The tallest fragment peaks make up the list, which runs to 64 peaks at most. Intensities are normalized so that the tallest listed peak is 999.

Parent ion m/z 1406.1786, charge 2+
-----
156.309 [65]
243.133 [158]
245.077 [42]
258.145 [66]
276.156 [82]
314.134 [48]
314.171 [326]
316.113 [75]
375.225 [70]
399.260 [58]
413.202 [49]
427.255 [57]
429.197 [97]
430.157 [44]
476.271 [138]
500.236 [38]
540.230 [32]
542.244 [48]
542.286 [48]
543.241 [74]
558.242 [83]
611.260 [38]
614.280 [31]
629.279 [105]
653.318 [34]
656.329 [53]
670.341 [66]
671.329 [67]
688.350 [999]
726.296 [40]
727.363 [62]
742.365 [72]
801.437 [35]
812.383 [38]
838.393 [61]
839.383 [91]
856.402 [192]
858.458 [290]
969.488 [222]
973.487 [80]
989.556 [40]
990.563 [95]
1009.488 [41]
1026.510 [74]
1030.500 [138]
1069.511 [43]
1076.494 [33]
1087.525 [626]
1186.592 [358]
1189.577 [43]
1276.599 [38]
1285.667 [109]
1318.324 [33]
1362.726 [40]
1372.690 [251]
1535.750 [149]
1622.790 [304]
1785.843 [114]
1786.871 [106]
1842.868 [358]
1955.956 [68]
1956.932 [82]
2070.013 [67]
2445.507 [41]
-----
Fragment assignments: y2 +EK at 276.156; y3 +V at 375.225; y4 +T at 476.271; y6 +PD at 688.350; y7 +L at 801.437; y8 +G at 858.458; y9 +D at 973.487; y10 +G at 1030.500; y11 +G at 1087.525; y12 +V at 1186.592; y13 +V at 1285.667; y14 +S at 1372.690; y15 +Y at 1535.750; y16 +S at 1622.790; y17 +Y at 1785.843; y18 +G at 1842.868; y19 +L at 1955.956; y20 +N at 2070.013; b2 +IE at 243.133; b3 +A at 314.171; b4 +I at 427.255; b5 +D at 542.286; b6 +E at 671.329; b7 +A at 742.365; b8 +N at 856.402; b9 +L at 969.488; b10 +G at 1026.510; b11 +Y at 1189.577; b12 +S at 1276.599; y2-H2O at 258.145; y6-H2O at 670.341; y11-H2O at 1069.511; b6-H2O at 653.318; b8-H2O at 838.393; b8-NH3 at 839.383; b10-NH3 at 1009.488; a4 at 399.260; internal-DE at 245.077; internal-PDT at 314.134; internal-DEA at 316.113; internal-PDTV at 413.202; internal-EAID at 429.197; internal-DEAN at 430.157; internal-PDTVE at 542.244
Assignment: IEAIDEANLGYSYSVVGGDGLPDTVEK
Estimated probability: 99%
Mods: none
Formula: C123H191N29O46
Calculated mass: 2810.3498 Da
Cleavages seen: 23 of 26
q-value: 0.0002
Protein: Bet v I/Major latex protein domain-containing protein (LOC100527731, C6T588)

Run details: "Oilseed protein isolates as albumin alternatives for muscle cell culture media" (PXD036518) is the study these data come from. Recorded for this sample: organism: Glycine max; material: soybean protein isolate; extract: alkaline extraction, acid precipitation, soluble at pH 7.2, ultrafiltration 3 kDa. Protease: trypsin. Mass spectrometer: Orbitrap Exploris 480. Fragmentation method: HCD.